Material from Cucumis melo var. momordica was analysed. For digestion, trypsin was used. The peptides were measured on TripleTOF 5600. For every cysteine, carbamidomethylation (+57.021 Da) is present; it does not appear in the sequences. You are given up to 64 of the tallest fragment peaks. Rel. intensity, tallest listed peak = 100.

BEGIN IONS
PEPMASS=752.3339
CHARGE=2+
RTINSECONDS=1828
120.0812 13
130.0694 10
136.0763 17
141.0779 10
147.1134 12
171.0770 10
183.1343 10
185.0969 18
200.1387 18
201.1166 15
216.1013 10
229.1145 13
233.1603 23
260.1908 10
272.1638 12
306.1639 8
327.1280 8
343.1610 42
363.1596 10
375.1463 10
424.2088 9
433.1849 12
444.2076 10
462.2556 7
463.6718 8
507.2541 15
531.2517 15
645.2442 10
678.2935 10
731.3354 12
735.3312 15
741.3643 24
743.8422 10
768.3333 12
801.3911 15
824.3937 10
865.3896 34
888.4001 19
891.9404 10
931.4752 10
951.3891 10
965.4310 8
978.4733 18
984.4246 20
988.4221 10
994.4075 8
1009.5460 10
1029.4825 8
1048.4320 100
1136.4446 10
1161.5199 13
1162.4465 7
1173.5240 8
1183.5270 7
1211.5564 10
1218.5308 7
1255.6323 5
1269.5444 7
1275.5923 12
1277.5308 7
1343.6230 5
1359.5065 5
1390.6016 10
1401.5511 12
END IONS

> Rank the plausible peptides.
- LDNLCM(+15.99)SFCSLK, probability 99%

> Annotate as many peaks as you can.
120.0812 is F immonium, 147.1134 is y1, 229.1145 is b2, 343.1610 is b3, 507.2541 is y4, 741.3643 is y6, 888.4001 is y7, 1048.4320 is y8, 1161.5199 is y9, 1211.5564 is y10-CH4SO, 1390.6016 is y11

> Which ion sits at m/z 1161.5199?
m/z 1161.5199: y9, the last 9 residues (LCMSFCSLK), charge 1+.